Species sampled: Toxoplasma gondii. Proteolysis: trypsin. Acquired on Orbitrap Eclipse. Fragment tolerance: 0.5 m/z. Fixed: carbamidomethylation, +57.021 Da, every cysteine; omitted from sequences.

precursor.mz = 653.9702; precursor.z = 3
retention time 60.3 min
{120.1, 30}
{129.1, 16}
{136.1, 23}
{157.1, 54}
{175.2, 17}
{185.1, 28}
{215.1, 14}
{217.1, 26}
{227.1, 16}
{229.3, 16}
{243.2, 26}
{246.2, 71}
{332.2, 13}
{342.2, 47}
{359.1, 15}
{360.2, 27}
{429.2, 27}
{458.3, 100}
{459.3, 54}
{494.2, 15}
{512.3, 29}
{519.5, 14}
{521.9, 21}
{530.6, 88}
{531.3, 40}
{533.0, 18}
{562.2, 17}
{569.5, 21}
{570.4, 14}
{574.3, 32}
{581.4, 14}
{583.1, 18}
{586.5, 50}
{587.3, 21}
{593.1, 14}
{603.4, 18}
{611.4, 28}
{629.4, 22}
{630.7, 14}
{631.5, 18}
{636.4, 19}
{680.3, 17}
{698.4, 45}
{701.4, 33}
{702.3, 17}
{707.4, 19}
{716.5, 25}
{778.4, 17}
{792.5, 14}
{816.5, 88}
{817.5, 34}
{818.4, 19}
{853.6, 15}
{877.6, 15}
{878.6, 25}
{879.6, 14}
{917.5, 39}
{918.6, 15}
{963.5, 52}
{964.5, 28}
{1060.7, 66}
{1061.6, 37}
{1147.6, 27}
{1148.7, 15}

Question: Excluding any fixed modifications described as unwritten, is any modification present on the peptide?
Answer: None to report.

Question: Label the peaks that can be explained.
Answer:
120.1 → F immonium
157.1 → a2 or y1-H2O
175.2 → y1
185.1 → b2
246.2 → y2
458.3 → y4
521.9 → y9-H2O++
530.6 → y9++
574.3 → y10++
586.5 → y5
587.3 → y5 iso1
630.7 → b12++
701.4 → y6
702.3 → y6 iso1
816.5 → y7
817.5 → y7 iso1
963.5 → y8
964.5 → y8 iso1
1060.7 → y9
1061.6 → y9 iso1
1147.6 → y10
1148.7 → y10 iso1

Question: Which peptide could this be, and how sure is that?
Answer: ALPEDSTVSPFDDQPDAR (0.99)

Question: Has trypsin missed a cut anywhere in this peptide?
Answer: It has none.